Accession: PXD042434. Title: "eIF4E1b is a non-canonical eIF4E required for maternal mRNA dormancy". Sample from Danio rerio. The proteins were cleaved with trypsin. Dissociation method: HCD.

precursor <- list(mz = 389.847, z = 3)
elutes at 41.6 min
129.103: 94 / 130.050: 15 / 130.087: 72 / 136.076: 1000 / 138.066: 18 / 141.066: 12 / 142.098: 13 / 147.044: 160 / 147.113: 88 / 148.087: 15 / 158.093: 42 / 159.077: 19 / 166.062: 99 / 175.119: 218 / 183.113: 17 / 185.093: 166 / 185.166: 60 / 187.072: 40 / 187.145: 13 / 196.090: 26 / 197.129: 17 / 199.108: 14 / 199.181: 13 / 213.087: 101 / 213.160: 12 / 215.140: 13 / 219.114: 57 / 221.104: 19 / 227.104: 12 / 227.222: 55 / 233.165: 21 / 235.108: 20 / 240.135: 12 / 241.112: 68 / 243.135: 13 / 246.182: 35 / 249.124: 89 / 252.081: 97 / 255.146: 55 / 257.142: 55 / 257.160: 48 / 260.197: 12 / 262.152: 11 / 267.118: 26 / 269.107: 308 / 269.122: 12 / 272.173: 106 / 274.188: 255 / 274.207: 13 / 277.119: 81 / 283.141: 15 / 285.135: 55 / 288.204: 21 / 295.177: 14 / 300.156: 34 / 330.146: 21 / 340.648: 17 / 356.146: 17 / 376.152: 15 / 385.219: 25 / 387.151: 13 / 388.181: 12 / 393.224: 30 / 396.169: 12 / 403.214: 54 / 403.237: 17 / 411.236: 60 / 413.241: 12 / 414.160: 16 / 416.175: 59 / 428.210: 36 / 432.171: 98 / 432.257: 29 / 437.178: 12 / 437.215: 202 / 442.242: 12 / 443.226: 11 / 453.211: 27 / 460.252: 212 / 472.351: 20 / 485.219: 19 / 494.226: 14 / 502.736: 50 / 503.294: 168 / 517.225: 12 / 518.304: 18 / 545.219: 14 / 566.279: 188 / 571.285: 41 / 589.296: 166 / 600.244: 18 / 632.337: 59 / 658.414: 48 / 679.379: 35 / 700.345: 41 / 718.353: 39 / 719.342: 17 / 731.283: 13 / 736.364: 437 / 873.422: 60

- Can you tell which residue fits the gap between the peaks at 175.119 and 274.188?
  gap=99.069; residue=valine (V); residue mass=99.068

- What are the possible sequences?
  {"YMHFEGEVR": 0.99}

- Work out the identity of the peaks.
  136.076: imm. Y
158.093: y1-NH3
159.077: int. EG-CO
175.119: y1
187.072: int. EG
241.112: int. MH-CO
249.124: int. FE-CO
257.142: int. HF-CO
257.160: y2-NH3
267.118: a2
269.107: int. MH
274.188: y2
277.119: int. FE
285.135: int. HF
385.219: y3-H2O
414.160: b3-H2O
416.175: int. MHF
428.210: y7-H2O^2+
432.171: b3
437.215: y7^2+
442.242: y4-H2O
443.226: y4-NH3
460.252: y4
494.226: y8-NH3^2+
502.736: y8^2+
545.219: int. MHFE
571.285: y5-H2O
589.296: y5
718.353: y6-H2O
719.342: y6-NH3
736.364: y6
873.422: y7

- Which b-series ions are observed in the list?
  b3.

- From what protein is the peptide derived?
  Galectin (lgals2a, Q6IQI2), residues 119 to 127.